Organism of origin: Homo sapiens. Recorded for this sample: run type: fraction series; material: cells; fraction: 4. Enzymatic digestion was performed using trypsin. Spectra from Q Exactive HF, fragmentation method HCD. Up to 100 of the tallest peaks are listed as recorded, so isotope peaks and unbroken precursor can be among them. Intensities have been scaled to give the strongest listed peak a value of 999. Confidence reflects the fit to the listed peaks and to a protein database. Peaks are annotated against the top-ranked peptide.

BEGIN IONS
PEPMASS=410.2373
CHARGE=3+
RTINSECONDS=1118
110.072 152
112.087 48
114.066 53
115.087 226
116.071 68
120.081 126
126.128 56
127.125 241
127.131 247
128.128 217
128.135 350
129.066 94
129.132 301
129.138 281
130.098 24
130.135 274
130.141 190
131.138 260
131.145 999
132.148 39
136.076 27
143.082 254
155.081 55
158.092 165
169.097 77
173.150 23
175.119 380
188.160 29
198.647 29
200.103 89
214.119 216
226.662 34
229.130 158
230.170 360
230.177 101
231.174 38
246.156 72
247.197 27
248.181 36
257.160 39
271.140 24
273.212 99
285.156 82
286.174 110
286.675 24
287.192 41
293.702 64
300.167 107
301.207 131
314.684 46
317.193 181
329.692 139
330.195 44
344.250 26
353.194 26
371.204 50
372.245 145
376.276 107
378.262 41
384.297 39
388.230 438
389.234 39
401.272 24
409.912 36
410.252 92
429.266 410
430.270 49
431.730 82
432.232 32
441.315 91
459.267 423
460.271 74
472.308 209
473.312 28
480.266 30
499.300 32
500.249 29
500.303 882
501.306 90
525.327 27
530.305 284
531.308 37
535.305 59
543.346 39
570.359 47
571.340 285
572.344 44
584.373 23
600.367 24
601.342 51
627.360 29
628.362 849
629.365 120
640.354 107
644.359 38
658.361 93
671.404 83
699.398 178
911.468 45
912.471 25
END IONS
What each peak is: y1 +R = 175.119 | y2 +A = 246.156 | y3 +A = 317.193 | y4 +A = 388.230 | y5 +A = 459.267 | y6 +A = 530.305 | y7 +A = 601.342 | y8 +G = 658.361 | b1 +(tmt)-A = 301.207 | b2 +A = 372.245 | b3 +G = 429.266 | b4 +A = 500.303 | b5 +A = 571.340 | b6 +G = 628.362 | b7 +A = 699.398 | y1-17 = 158.092 | y2-17 = 229.130 | y3-17 = 300.167 | y4-17 = 371.204 | y12-17 = 911.468 | a1 = 273.212 | a2 = 344.250 | a3 = 401.272 | a4 = 472.308 | a5 = 543.346 | a6 = 600.367 | a7 = 671.404 | int AA-28 = 115.087 | int AG = 129.066 | int AA = 143.082 | int AGA = 200.103 | int AAA = 214.119 | int AGAA = 271.140 | int AAAA = 285.156 | imm. R-17 = 112.087 | tag ion = 230.170 | reporter ion = 126.128 | reporter ion = 127.125 | reporter ion = 127.131 | reporter ion = 128.128 | reporter ion = 128.135 | reporter ion = 129.132 | reporter ion = 129.138 | reporter ion = 130.135 | reporter ion = 130.141 | reporter ion = 131.138 | reporter ion = 131.145 | reporter ion iso1 = 132.148 | tag ion iso1 = 231.174 | y4 iso1 = 389.234 | b3 iso1 = 430.270 | y5 iso1 = 460.271 | a4 iso1 = 473.312 | b4 iso1 = 501.306 | y6 iso1 = 531.308 | b5 iso1 = 572.344 | b6 iso1 = 629.365 | y12-17 iso1 = 912.471
Rank 1: (tmt)-AAGAAGAAAAAAR
Probability correct: 0.99
Alternative assignments: none
Molecular formula: C48[13C]4H90N17[15N]O16 | Calculated monoisotopic mass: 1227.6887 Da | Explained intensity: 83% | Bonds covered: 12 of 12 | From protein: Uncharacterized protein C2orf72 (C2orf72, A6NCS6) | Protein's organism: Homo sapiens | Precursor neutral mass: 1227.690 Da